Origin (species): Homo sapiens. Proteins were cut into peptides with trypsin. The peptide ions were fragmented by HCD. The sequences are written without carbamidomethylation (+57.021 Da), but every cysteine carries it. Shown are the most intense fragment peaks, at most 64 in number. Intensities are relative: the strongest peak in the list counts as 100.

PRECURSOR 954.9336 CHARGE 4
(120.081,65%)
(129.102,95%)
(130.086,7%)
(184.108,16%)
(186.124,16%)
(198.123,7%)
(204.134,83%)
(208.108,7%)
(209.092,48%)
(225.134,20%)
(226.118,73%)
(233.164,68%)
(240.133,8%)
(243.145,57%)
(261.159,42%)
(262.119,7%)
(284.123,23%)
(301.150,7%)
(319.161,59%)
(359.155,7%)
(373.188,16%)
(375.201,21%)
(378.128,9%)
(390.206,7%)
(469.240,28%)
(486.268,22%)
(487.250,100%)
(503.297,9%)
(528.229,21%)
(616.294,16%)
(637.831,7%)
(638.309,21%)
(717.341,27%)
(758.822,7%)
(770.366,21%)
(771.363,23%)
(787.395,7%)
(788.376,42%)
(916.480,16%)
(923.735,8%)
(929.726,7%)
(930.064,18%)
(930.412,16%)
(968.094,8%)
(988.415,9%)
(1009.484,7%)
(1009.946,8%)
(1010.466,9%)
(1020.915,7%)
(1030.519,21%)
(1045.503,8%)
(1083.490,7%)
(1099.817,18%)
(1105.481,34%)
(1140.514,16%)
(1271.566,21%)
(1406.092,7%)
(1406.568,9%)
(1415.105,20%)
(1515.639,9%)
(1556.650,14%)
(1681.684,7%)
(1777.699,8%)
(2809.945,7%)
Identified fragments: 487.250 y5, 129.102 y1-H2O, 204.134 y2, 233.164 a2, 120.081 F immonium, 319.161 y3, 243.145 b2-H2O, 788.376 y8, 261.159 b2, 1105.481 y30+++, 717.341 y7, 771.363 y8-NH3, 284.123 int. PAN[Deamidated], 486.268 b4-NH3, 375.201 b3, 528.229 int. PSIDD, 1271.566 b22++, 638.309 y12++, 770.366 y8-H2O, 1030.519 b9, 930.064 y25+++ M+1, 1140.514 b20++, 186.124 y2-H2O, 916.480 y9, 616.294 y6, 1556.650 y28-H2O++, 1010.466 b26+++, 378.128 int. DFD, 503.297 b4, 968.094 y26+++, 1045.503 y10, 301.150 y3-H2O, 929.726 y25+++, 1009.484 b18++, 262.119 int. FN, 130.086 y1-NH3
Rank 1: LFNKPSIDDSRPMSANEDFDFDTEEKATEPAN[Deamidated]GK
ID confidence: 99%
Not ruled out: none
Modifications: deamidation on N32
Calculated mass: 3815.7108 Da
Mass error: -1.5 ppm
Bond coverage: 16 of 33
Precursor neutral mass: 3815.705 Da
Residues the ladder does not order: L1-F2, P5-D8, S10-D18, F19-D20, F21-D22, T23-E24, P30-A31, G33-K34